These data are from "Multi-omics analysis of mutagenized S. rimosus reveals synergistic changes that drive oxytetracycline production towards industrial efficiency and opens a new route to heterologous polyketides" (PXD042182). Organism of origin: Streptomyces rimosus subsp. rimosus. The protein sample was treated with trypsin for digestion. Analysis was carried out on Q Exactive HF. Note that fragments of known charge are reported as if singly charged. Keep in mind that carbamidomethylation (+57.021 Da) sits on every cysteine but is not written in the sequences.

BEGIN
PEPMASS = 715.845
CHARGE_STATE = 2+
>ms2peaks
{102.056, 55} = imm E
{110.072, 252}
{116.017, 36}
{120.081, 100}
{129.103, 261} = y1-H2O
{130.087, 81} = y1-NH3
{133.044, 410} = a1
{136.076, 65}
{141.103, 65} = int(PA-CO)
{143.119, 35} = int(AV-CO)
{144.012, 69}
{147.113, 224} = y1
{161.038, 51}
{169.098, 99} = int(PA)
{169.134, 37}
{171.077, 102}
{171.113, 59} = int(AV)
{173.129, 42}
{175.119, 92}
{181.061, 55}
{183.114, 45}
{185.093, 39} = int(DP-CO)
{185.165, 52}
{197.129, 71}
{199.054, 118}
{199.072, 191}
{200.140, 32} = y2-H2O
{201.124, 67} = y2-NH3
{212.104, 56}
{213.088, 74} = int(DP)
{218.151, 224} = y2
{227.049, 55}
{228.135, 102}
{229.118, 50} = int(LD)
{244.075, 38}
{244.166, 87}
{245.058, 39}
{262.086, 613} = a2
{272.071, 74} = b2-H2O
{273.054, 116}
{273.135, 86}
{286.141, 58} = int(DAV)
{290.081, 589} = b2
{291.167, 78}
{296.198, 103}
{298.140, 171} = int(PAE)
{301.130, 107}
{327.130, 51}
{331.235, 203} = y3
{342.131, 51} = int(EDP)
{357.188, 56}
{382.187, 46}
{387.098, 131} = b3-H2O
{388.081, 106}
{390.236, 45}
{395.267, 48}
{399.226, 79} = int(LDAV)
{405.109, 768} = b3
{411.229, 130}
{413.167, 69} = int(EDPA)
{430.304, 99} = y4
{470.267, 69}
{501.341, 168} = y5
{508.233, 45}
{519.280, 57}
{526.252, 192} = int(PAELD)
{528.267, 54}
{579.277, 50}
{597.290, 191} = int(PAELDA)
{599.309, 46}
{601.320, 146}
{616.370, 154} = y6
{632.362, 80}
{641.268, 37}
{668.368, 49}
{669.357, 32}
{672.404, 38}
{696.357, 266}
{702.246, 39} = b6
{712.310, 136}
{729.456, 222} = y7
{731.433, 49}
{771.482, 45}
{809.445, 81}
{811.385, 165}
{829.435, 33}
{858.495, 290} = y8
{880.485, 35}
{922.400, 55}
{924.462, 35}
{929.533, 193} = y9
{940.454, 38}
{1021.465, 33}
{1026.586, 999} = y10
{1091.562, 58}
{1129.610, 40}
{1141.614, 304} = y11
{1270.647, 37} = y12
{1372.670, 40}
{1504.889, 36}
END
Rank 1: CEDPAELDAVIAK (99%)
Formula: C60H99N15O23S
Calculated monoisotopic mass: 1429.6759 Da
Cleavages seen: 12 of 12
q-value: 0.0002
Source protein: Acetolactate synthase (ilvB2, A0ABY3YXL5)
Residues: 560-572
Species: Streptomyces rimosus
Observed mass: 1429.675 Da
Order not fixed by the main ion series: none